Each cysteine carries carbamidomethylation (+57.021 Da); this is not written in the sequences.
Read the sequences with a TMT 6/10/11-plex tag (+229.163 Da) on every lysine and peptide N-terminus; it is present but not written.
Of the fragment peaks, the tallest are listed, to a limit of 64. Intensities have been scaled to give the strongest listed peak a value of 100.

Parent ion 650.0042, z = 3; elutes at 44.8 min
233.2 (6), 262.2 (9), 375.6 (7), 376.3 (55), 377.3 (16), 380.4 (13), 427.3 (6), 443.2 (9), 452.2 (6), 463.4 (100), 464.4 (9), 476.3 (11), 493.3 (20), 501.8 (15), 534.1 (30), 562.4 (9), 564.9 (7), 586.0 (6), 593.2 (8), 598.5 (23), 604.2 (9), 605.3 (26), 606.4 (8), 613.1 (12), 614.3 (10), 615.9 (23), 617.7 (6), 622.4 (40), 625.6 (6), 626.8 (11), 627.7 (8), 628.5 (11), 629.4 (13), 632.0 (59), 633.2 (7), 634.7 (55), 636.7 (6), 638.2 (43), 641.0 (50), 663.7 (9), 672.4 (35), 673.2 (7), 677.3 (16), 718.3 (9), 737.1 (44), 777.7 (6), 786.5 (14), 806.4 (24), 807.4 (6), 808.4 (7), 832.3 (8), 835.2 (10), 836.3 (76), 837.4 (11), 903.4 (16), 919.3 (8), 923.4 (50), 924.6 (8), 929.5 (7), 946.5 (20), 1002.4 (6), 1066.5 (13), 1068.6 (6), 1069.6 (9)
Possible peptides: {"SPAISW(+31.99)VNNLEVDSR": "low, 40%", "something unlisted": "low, 60%"}
Ions assigned:
- 737.1: b11^2+
- 672.4: b10^2+
- 605.3: y5
- 598.5: b4
- 615.9: b9^2+
- 946.5: y8
- 377.3: y3
- 903.4: b6
- 501.8: b7^2+
- 786.5: b12^2+
- 476.3: y4
- 718.3: y6
- 262.2: y2
- 606.4: y5 M+1
- 929.5: y8-NH3
- 1002.4: b7

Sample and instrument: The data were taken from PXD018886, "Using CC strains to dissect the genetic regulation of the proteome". Source species: Mus musculus. The protein sample was treated with trypsin for digestion. Instrument and fragmentation method: Orbitrap Fusion Lumos, CID. Low-resolution MS/MS; allow 0.5 m/z on fragment masses.